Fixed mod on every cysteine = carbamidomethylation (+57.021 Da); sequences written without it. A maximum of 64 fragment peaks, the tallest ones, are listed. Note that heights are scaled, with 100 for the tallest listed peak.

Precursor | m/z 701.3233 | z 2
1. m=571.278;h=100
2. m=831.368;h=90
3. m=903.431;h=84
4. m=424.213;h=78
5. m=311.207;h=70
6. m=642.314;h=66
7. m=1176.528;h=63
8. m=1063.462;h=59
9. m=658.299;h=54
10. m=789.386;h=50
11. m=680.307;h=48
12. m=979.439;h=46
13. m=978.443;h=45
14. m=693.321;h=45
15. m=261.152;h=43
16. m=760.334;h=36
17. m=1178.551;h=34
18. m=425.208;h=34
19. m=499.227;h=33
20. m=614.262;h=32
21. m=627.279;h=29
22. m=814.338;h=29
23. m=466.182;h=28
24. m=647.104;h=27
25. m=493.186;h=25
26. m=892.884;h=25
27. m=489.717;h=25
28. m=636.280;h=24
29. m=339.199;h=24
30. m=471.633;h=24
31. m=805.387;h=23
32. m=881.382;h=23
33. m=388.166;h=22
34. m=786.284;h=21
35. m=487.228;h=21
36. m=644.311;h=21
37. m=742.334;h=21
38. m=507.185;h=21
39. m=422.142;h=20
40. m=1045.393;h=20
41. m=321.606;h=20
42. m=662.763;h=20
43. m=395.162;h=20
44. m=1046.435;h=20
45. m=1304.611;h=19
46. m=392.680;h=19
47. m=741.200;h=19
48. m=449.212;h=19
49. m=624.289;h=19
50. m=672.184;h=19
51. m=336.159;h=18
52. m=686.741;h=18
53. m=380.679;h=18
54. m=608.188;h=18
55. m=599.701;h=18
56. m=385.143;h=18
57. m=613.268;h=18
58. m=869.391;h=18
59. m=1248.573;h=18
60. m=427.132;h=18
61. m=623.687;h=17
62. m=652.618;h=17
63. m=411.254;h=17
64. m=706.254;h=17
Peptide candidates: {"PGALCNFAFYGGK": "99%"}
Modifications: only the fixed ones | Calculated mass: 1400.6547 Da | Explained intensity: 48% | Cleavages seen: 10 of 12 | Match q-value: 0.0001 | Precursor neutral mass: 1400.632 Da | Peptide ends: one end was not made by the enzyme | Order not shown by the fragments: G11-K13
Matched peaks:
261.15: y3
424.21: y4
571.28: y5
642.31: y6
789.39: y7
903.43: y8
1063.46: y9
1176.53: y10
624.29: y11²⁺
1304.61: y12
339.20: b4
499.23: b5
613.27: b6
760.33: b7
831.37: b8
978.44: b9
1046.44: y9-NH3
742.33: b7-H2O
814.34: b8-NH3
422.14: int(CNF)
979.44: b9 isotope

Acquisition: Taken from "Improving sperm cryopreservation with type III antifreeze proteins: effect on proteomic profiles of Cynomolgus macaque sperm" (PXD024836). Sample details: organism: Macaca fascicularis; material: sperm. The proteins were cleaved with trypsin. The instrument used was timsTOF Pro.